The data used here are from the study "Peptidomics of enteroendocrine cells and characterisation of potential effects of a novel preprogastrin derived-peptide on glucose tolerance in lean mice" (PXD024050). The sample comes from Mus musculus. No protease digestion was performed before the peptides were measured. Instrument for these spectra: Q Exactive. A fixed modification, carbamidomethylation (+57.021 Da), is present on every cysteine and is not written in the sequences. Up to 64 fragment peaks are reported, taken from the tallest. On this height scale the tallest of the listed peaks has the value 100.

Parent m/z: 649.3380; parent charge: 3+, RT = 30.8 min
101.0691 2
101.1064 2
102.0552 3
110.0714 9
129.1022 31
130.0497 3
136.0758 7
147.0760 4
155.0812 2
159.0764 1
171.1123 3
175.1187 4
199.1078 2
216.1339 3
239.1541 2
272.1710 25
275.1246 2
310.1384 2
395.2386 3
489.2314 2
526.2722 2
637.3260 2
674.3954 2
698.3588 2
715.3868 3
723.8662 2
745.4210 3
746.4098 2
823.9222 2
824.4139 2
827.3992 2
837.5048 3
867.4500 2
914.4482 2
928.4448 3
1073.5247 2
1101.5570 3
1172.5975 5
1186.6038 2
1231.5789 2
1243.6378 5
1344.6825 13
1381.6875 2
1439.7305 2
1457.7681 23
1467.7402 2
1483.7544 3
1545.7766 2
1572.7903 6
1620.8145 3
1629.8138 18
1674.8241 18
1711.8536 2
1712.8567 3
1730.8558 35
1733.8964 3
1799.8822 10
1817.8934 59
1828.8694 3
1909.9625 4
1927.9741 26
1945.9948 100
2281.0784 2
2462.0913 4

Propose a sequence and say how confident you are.
KSTGDITAAGVTEASREPR - 0.99

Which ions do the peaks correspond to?
1945.9948 p+, 1817.8934 y18+, 1730.8558 y17+, 272.1710 y2+, 1457.7681 y14+, 1674.8241 b17+, 1629.8138 y16+, 1344.6825 y13+, 1799.8822 y18-H2O+, 1572.7903 y15+, 1243.6378 y12+, 1172.5975 y11+, 175.1187 y1+, 1712.8567 y17-H2O+, 216.1339 b2+, 928.4448 y8-NH3+, 715.3868 y6+, 102.0552 E immonium, 1101.5570 y10+, 489.2314 b5+, 101.1064 a1+, 199.1078 b2-NH3+, 827.3992 y7-NH3+, 698.3588 y6-NH3+, 1545.7766 b16+, 159.0764 TG internal

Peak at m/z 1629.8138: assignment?
The peak at m/z 1629.8138 is the ion y16+, which here means the last 16 residues (GDITAAGVTEASREPR), charge 1+.

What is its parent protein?
Tight junction protein 2 (Tjp2, Q9Z0U1), residues 440 to 458.